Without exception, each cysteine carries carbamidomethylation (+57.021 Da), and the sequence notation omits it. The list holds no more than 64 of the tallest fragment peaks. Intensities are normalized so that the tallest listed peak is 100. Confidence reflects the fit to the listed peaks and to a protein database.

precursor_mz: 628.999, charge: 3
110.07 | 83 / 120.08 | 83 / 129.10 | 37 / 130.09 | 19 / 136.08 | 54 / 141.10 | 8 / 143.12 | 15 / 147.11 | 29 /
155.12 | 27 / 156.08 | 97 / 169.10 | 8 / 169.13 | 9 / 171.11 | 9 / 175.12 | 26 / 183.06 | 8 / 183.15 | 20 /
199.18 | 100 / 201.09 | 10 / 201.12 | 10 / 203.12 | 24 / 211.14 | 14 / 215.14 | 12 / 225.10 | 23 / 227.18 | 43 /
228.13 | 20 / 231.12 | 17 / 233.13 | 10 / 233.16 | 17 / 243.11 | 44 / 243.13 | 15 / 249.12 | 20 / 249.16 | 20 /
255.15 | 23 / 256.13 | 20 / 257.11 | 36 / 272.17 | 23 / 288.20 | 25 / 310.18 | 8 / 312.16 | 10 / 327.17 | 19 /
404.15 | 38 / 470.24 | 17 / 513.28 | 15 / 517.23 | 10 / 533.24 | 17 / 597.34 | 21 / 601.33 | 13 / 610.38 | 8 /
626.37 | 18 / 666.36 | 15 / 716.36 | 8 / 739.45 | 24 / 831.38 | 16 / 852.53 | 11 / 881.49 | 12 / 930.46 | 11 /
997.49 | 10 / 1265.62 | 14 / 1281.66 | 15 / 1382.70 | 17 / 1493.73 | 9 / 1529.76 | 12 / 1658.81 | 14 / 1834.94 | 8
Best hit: LLEFTTGSDRVPVGGLSH
Confidence: 0.90
Calculated monoisotopic mass: 1883.9741 Da; Share of listed intensity explained: 40%; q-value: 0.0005; Protein: Ubiquitin-protein ligase E3A (LOC118263371, A0A2H1VIH1); Location: 841-858; Taxon: Spodoptera frugiperda; Measured neutral mass: 1883.975 Da; Peptide ends: one end was not made by the enzyme; Stretches of unproven order: T6-V11, P12-V13, G14-L16
Matched peaks:
- imm(H), 110.07
- imm(F), 120.08
- y1, 156.08
- a2, 199.18
- y2-18, 225.10
- b2, 227.18
- int(GGL), 228.13
- y2, 243.11
- y5, 470.24
- y7, 666.36
- y13, 1281.66
- y14, 1382.70
- y15, 1529.76
- y16, 1658.81

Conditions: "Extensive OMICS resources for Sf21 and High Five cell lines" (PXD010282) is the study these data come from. Species in the dataset: Spodoptera frugiperda and Trichoplusia ni. Sample conditions: strain: Sf21; material: cells; extract: tryptic peptides, high pH reversed-phase prefractionated; method: MaxQuant Andromeda peak list, HCD FTMS. Proteins were subjected to digestion with trypsin. The software merged each recognised isotope cluster into one peak at charge 1.